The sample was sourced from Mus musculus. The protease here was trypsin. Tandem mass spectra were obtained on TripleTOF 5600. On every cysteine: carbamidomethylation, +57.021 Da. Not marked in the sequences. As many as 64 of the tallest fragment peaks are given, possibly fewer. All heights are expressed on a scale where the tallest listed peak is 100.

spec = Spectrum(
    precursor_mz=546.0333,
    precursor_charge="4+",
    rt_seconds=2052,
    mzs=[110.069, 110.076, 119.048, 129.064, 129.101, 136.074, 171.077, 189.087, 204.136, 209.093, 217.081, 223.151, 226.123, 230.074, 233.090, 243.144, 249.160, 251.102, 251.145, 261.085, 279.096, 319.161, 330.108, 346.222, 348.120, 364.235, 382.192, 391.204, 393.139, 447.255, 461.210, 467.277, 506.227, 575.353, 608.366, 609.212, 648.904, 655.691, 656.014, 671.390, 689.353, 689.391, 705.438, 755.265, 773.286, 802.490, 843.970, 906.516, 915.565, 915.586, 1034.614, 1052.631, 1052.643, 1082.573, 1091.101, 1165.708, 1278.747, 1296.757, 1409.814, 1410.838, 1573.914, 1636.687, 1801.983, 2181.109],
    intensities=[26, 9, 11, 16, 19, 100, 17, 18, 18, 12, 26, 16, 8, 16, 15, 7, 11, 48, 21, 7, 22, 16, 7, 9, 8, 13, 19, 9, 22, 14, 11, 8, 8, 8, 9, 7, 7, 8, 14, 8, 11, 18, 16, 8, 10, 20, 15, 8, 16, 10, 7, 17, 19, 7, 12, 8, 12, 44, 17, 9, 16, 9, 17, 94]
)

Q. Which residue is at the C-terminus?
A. That is lysine (K).

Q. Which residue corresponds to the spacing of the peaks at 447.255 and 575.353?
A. The separation is 128.098, consistent with lysine (K) at residue mass 128.095.

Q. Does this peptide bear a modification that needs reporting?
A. Negative.

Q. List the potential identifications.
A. TDYDNYIMIHLINKKDGK
Reliability: 0.99

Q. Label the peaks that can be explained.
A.
110.069: imm(H)
129.101: y1-H2O
136.074: imm(Y)
189.087: a2
204.136: y2
217.081: b2
243.144: internal NK
251.102: internal DY-CO
279.096: internal DY
319.161: y3
364.235: internal IHL
382.192: internal MIH
393.139: internal YDN
447.255: y4
506.227: internal DNYI
575.353: y5
609.212: b5
655.691: y16+++
671.390: y6-H2O
689.391: y6
755.265: b6-NH3
802.490: y7
843.970: y14++
915.565: y8
1034.614: y9-H2O
1052.631: y9
1165.708: y10
1278.747: y11-H2O
1296.757: y11
1409.814: y12
1801.983: y15
2181.109: precursor

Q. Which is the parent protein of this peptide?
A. Major urinary protein 3 (Mup3, P04939), residues 117 to 134.

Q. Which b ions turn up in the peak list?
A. b2 and b5.

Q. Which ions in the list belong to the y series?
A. y2, y3, y4, y5, y6, y7, y8, y9, y10, y11, y12, y14, y15 and y16.